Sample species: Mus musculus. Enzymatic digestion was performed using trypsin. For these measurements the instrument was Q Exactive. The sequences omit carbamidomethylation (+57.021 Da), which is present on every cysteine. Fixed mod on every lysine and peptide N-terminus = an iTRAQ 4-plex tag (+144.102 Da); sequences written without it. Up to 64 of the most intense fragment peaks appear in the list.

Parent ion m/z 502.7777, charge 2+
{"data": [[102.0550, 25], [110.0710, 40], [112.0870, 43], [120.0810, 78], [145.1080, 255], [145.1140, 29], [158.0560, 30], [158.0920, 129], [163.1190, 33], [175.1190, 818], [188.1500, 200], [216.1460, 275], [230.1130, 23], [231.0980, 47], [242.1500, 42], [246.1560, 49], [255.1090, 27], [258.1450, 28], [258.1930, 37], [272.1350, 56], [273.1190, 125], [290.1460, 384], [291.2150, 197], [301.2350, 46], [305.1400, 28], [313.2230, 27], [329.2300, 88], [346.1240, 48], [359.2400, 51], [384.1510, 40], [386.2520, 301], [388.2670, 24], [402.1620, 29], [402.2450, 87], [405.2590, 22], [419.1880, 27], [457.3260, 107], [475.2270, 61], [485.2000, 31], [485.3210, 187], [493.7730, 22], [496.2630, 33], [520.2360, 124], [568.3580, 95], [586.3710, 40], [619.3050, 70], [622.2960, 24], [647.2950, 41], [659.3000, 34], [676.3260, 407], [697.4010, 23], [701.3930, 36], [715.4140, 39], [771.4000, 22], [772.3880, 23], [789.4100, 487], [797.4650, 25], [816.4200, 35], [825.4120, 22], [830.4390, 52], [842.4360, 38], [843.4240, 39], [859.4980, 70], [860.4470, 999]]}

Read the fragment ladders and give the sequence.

Precursor neutral mass is 1003.541 Da (m/z 502.7777, charge state 2+).

y series, C-terminal end first, starting from the mass of water plus a proton (19.018):
y1 175.1190: +156.1012 = R
y2 290.1460: +115.0270 = D
y3 419.1880: +129.0420 = E
y4 520.2360: +101.0480 = T
y5 619.3050: +99.0690 = V
y6 676.3260: +57.0210 = G
y7 789.4100: +113.0840 = L/I
Remaining mass between the last y ion and MH+: 215.14 = A with the terminal +144.10

b ladder as read from the N-terminus, with a proton (1.007) as the base:
b1 216.1460: +215.1387 = A with the terminal +144.10
b2 329.2300: +113.0840 = L/I
b3 386.2520: +57.0220 = G
b4 485.3210: +99.0690 = V
b5 586.3710: +101.0500 = T
b6 715.4140: +129.0430 = E
b7 830.4390: +115.0250 = D
Taking water and the last b ion from MH+ leaves 156.10 = R

The matched peptide is ALGVTEDR, calculated mass 1003.542 Da. Note that the steps do not separate L from I.

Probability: 0.99
Annotated peaks: 175.1190 = y_1, 789.4100 = y_7, 676.3260 = y_6, 290.1460 = y_2, 386.2520 = b_3, 216.1460 = b_1, 145.1080 = intact tag, 188.1500 = a_1, 485.3210 = b_4, 158.0920 = y_1-NH3, 273.1190 = y_2-NH3, 520.2360 = y_4, 457.3260 = a_4, 568.3580 = b_5-H2O, 329.2300 = b_2, 619.3050 = y_5, 272.1350 = y_2-H2O, 830.4390 = b_7, 346.1240 = int. TED, 231.0980 = int. TE, 301.2350 = a_2, 112.0870 = immonium R-NH3, 586.3710 = b_5, 715.4140 = b_6, 659.3000 = y_6-NH3, 402.1620 = y_3-NH3, 258.1450 = int. GVT, 419.1880 = y_3, 102.0550 = immonium E, 772.3880 = y_7-NH3, 697.4010 = b_6-H2O, 493.7730 = precursor-H2O++, 771.4000 = y_7-H2O